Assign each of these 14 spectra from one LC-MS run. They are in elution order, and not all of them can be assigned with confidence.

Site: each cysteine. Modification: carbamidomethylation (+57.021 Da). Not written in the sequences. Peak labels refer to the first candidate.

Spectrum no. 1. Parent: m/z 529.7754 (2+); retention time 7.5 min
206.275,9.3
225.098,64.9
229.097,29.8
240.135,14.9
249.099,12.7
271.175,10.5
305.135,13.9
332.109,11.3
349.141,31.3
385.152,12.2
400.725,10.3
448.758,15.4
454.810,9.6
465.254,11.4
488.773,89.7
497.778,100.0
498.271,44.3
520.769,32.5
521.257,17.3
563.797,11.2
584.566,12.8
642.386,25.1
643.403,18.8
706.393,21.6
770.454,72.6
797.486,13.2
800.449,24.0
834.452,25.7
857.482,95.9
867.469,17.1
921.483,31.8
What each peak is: 706.393 is y5 | 834.452 is y6 | 921.483 is y7 | 225.098 is b2 | 271.175 is y2-NH3 | 770.454 is y6-CH4SO | 857.482 is y7-CH4SO | 497.778 is precursor-CH4SO 2+ | 520.769 is precursor-H2O 2+ | 521.257 is precursor-NH3 2+
Likeliest peptide: HSQM(ox)AK(lac)IR
Chance of being right: 40%

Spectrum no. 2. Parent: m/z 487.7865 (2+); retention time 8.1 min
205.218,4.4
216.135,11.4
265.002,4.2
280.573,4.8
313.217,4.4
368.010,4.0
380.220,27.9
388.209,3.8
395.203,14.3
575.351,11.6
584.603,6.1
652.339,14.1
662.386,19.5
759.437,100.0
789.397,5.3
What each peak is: 575.351 is y4 | 662.386 is y5 | 759.437 is y6 | 380.220 is y6 2+ | 216.135 is b2
Likeliest peptide: SKPSSK(lac)LR
Chance of being right: 35%

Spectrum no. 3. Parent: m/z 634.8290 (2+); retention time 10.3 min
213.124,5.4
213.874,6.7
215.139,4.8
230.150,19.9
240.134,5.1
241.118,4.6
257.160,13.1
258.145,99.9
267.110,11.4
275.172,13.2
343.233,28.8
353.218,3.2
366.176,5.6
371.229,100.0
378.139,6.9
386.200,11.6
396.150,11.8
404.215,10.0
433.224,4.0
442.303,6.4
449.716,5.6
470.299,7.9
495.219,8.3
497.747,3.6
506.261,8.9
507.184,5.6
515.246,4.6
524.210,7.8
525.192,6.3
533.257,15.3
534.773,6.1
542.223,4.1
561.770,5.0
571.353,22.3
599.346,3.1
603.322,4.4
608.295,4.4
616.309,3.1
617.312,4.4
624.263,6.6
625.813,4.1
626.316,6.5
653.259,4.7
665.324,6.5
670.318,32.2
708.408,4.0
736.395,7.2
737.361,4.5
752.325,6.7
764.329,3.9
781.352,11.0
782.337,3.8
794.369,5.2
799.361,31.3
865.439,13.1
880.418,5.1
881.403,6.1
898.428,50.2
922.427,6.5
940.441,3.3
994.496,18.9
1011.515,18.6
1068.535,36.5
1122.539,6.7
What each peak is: 275.172 is y2 | 404.215 is y3 | 533.257 is y4 | 670.318 is y5 | 799.361 is y6 | 898.428 is y7 | 449.716 is y7 2+ | 1011.515 is y8 | 506.261 is y8 2+ | 1068.535 is y9 | 534.773 is y9 2+ | 258.145 is b2 | 371.229 is b3 | 470.299 is b4 | 599.346 is b5 | 736.395 is b6 | 865.439 is b7 | 433.224 is b7 2+ | 994.496 is b8 | 497.747 is b8 2+ | 1122.539 is b9 | 257.160 is y2-H2O | 386.200 is y3-H2O | 515.246 is y4-H2O | 781.352 is y6-H2O | 782.337 is y6-NH3 | 880.418 is y7-H2O | 881.403 is y7-NH3 | 240.134 is b2-H2O | 241.118 is b2-NH3 | 353.218 is b3-H2O | 230.150 is a2 | 343.233 is a3 | 442.303 is a4 | 708.408 is a6 | 626.316 is precursor-NH3 2+ | 267.110 is int(EH) | 366.176 is int(VEH) | 378.139 is int(EHE-H2O) | 396.150 is int(EHE) | 495.219 is int(VEHE) | 524.210 is int(HEEQ) | 525.192 is int(EHEE)
Likeliest peptide: K(lac)GIVEHEEQK
Chance of being right: 90%
Bonds covered: 9 of 9

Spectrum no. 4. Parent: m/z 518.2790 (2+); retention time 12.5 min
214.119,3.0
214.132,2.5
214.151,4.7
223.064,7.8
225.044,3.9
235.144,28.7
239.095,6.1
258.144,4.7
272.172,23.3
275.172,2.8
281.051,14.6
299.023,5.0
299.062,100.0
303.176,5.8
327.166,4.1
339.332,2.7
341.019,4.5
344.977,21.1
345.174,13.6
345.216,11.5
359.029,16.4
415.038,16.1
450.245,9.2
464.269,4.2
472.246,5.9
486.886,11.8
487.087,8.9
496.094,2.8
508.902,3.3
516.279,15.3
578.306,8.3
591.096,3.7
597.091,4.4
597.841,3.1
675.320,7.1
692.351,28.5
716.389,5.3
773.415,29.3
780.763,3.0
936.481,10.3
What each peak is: 345.216 is y3 | 516.279 is y5 | 716.389 is y6 | 773.415 is y7 | 936.481 is y8 | 235.144 is a2
Likeliest peptide: VYGK(lac)GNPTK
Chance of being right: 90%
Bonds covered: 5 of 8

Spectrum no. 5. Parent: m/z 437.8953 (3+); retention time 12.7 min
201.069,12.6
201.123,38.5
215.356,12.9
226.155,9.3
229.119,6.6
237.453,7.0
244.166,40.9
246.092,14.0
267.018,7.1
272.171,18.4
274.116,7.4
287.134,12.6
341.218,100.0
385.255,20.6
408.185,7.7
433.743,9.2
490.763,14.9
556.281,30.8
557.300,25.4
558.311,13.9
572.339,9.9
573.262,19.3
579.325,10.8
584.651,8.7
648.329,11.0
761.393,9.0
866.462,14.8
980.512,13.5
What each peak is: 244.166 is y2 | 341.218 is y3 | 579.325 is y5 | 866.462 is y7 | 433.743 is y7 2+ | 980.512 is y8 | 490.763 is y8 2+ | 556.281 is y9 2+ | 201.123 is b2 | 226.155 is y2-H2O | 246.092 is int(MN)
Likeliest peptide: TVMNSK(lac)THPPK
Chance of being right: 75%

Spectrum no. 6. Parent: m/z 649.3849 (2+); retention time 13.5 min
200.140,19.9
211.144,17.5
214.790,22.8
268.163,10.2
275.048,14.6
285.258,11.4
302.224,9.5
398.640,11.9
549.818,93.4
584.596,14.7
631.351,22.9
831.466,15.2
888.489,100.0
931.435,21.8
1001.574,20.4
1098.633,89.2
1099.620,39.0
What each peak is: 631.351 is y4 | 831.466 is y6 | 888.489 is y7 | 1001.574 is y8 | 1098.633 is y9 | 549.818 is y9 2+ | 200.140 is b2 | 211.144 is int(PL)
Likeliest peptide: AKPLGTVQQK(lac)R
Chance of being right: 80%

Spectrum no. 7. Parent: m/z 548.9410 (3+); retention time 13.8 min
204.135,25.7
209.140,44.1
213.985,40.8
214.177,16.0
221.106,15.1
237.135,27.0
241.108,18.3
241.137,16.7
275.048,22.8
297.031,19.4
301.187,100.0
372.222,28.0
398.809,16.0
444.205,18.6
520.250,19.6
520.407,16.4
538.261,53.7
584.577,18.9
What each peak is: 204.135 is y2 | 301.187 is y3 | 372.222 is y4 | 237.135 is b2 | 538.261 is b5 | 520.250 is b5-H2O | 209.140 is a2
Likeliest peptide: HVATEYQENK(lac)APGK as its M+1 isotope
Chance of being right: 40%

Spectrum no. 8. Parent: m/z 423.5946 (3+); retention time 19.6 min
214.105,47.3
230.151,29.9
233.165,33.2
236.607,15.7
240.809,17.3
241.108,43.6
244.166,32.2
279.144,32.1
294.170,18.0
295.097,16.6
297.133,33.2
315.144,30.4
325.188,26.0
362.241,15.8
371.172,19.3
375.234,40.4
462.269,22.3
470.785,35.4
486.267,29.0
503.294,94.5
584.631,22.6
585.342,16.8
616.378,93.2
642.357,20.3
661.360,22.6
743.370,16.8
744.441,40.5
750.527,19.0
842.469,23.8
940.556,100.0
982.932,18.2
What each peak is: 375.234 is y2 | 503.294 is y3 | 616.378 is y4 | 744.441 is y5 | 940.556 is y7 | 470.785 is y7 2+ | 585.342 is y9 2+ | 486.267 is y3-NH3 | 462.269 is y7-NH3 2+ | 230.151 is int(TK) | 325.188 is int(PVQ)
Likeliest peptide: VTKPVQIQK(lac)R
Chance of being right: 75%

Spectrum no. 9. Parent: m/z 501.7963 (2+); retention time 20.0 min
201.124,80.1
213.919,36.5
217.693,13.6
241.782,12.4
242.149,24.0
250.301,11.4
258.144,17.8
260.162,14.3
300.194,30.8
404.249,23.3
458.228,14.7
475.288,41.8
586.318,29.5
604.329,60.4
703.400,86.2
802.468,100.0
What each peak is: 404.249 is y3 | 475.288 is y4 | 604.329 is y5 | 703.400 is y6 | 802.468 is y7 | 201.124 is b2 | 300.194 is b3 | 586.318 is y5-H2O | 258.144 is int(GK(lac)) | 458.228 is int(EAGK(lac))
Likeliest peptide: TVVVEAGK(lac)K
Chance of being right: 85%
Next best: TVVVEAGKK(lac) (confidence 5%)
The peaks do not settle the modification site.
Bonds covered: 5 of 8

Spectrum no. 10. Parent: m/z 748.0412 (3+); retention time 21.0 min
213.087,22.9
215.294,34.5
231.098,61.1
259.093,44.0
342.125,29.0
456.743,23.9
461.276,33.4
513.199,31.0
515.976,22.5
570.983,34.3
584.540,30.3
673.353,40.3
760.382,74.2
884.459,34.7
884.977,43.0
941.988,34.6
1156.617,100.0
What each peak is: 461.276 is y4 | 673.353 is y6 | 760.382 is y7 | 1156.617 is y10 | 884.459 is y16 2+ | 259.093 is b2 | 342.125 is b3-H2O | 513.199 is b5-H2O | 231.098 is a2 | 213.087 is int(PD)
Likeliest peptide: EETNGPSNQKPVK(lac)SPDNSIK as its M+1 isotope
Chance of being right: 40%

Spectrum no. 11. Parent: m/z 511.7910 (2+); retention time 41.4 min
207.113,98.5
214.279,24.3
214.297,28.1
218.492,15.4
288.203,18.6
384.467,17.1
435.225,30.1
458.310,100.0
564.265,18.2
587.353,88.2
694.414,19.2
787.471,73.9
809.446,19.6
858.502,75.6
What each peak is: 288.203 is y2 | 458.310 is y4 | 587.353 is y5 | 787.471 is y6 | 858.502 is y7 | 435.225 is b3 | 564.265 is b4 | 207.113 is a2
Likeliest peptide: YAK(lac)EGLIR as its M+1 isotope
Chance of being right: 90%
Bonds covered: 5 of 7

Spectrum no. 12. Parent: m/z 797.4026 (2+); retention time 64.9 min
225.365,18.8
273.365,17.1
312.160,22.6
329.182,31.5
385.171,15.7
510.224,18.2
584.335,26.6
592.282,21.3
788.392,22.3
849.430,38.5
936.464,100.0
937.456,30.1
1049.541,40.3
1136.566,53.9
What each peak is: 592.282 is y4 | 849.430 is y7 | 936.464 is y8 | 1049.541 is y9 | 1136.566 is y10 | 329.182 is b3 | 312.160 is b3-NH3 | 788.392 is precursor-H2O 2+
Likeliest peptide: QSLESLSSGLCK(lac)GR
Chance of being right: 40%

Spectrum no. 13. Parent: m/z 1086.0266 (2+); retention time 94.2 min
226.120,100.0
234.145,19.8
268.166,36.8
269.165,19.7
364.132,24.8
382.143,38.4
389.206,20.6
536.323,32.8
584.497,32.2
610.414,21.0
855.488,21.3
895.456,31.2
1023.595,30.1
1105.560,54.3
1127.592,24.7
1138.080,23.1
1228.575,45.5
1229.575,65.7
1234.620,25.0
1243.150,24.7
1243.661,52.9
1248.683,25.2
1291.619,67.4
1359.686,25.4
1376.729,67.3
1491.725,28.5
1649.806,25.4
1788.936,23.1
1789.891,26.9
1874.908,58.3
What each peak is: 234.145 is y2 | 1105.560 is y10 | 1234.620 is y11 | 1291.619 is y12 | 1491.725 is y13 | 1788.936 is y16 | 382.143 is b3 | 364.132 is b3-H2O
Likeliest peptide: FSM(ox)PSLK(lac)GEGPEFDVNLSK as its M+1 isotope
Chance of being right: 40%

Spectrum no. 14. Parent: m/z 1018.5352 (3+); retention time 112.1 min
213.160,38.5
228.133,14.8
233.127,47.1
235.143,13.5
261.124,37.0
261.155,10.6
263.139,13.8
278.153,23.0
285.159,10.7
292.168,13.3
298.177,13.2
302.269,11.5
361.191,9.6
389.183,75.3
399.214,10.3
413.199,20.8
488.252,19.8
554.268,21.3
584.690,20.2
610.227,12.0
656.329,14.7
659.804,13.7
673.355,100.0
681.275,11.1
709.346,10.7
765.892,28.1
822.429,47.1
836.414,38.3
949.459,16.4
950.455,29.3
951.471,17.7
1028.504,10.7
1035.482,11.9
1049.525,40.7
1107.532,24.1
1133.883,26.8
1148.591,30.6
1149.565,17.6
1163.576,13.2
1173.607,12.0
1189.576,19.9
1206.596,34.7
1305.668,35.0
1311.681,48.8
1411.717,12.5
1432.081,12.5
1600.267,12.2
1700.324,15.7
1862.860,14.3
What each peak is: 261.155 is y2 | 673.355 is y5 | 836.414 is y6 | 950.455 is y7 | 1049.525 is y8 | 1148.591 is y9 | 656.329 is y10 2+ | 213.160 is b2 | 765.892 is b15 2+ | 822.429 is b16 2+ | 1206.596 is y21-NH3 2+ | 228.133 is int(NL) | 233.127 is int(YP-CO) | 235.143 is int(VY-CO) | 261.124 is int(YP) | 263.139 is int(VY) | 298.177 is int(PK(lac)) | 413.199 is int(PK(lac)D)
Likeliest peptide: LVEGILHAPDAGWGNLVYVVNYPK(lac)DNK
Chance of being right: 25%
Next best: LVEGILHAPDAGWGNLVYVVNYPKDNK(lac) (confidence 15%)
The peaks do not settle the modification site.

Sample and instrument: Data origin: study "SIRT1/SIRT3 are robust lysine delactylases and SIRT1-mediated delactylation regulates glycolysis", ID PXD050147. Sample organism: Homo sapiens. The study asks whether the sirtuins SIRT1 and SIRT3 remove lysine lactylation (Kla) and which proteins they target. Proteins from wild-type, SIRT1 knockout and SIRT3 knockout HepG2 cells were digested, and lactylated or acetylated peptides were enriched with pan-specific antibodies and quantified. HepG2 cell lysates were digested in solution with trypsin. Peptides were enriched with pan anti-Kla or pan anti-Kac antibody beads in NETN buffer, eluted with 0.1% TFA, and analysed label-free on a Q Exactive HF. Sample details: strain: HepG2; material: cells; health: hepatoblastoma; genotype: SIRT1 knockout; extract: lysine lactylation peptide enrichment (pan anti-Kla). Cleaved with trypsin. Instrument: Q Exactive HF, HCD.